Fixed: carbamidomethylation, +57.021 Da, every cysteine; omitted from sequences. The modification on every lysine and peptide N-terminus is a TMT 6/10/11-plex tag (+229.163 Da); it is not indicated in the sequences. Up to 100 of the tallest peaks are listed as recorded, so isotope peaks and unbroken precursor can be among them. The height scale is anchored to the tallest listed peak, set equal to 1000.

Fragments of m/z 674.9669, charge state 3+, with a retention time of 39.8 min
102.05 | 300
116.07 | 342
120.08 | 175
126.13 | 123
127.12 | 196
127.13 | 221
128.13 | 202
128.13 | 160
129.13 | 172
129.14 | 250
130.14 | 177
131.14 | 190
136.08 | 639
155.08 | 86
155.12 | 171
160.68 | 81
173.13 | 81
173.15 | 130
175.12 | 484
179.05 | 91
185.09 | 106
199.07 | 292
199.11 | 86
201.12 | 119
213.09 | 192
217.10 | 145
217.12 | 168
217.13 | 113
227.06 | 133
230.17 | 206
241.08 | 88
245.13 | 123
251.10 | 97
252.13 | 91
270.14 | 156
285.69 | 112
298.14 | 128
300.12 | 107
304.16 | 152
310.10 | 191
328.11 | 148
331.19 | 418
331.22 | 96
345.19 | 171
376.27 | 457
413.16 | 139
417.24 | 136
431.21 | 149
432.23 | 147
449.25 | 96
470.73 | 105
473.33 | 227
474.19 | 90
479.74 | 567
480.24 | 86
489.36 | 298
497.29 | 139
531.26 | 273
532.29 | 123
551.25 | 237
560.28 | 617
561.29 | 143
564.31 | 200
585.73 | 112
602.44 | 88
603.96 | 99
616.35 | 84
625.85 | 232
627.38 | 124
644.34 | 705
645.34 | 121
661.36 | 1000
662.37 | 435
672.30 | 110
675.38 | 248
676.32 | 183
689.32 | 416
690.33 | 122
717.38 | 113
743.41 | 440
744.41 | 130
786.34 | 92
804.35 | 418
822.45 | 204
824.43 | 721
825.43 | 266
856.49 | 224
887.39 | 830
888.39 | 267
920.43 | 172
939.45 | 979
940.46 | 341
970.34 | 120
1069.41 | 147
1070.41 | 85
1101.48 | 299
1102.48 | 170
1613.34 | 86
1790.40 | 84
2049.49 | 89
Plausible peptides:
#1 DSQEDT[+79.9663]VDYPFIER [near certain]
Formula: C82[13C]4H129N19[15N]O34P
Explained intensity: 58%
Cleavages seen: 12 of 13
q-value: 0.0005
Source protein: AMP deaminase (ampd2a, A0A8M1REB8)
Location: 144-157
Observed mass: 2021.879 Da
Order not shown by the fragments: T6-V7
Peak assignments: 102.05 immonium E, 120.08 immonium F, 126.13 reporter, 127.12 reporter, 127.13 reporter, 128.13 reporter, 128.13 reporter, 129.13 reporter, 129.14 reporter, 130.14 reporter, 131.14 reporter, 136.08 immonium Y, 175.12 y1+, 217.13 int PF-CO, 230.17 whole tag, 245.13 int PF, 304.16 y2+, 331.19 y5++, 345.19 b1+, 417.24 y3+, 432.23 b2+, 532.29 a3+, 560.28 b3+, 561.29 b3+ iso1, 564.31 y4+, 644.34 y5-NH3+, 645.34 y5-NH3+ iso1, 661.36 y5+, 662.37 y5+ iso1, 672.30 b4-NH3+, 689.32 b4+, 690.33 b4+ iso1, 786.34 b5-H2O+, 804.35 b5+, 824.43 y6+, 825.43 y6+ iso1, 887.39 b6-H3PO4+, 888.39 b6-H3PO4+ iso1, 939.45 y7+, 940.46 y7+ iso1, 1101.48 b8-H3PO4+, 1102.48 b8-H3PO4+ iso1

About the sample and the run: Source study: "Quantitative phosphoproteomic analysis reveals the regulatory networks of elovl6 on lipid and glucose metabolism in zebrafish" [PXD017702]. Species: Danio rerio. Experimental condition: material: liver; extract: IMAC phosphopeptide enrichment; tmt mix: wild type and elovl6 knockout livers. Proteolysis: trypsin. MS/MS on Q Exactive Plus, fragmentation by HCD.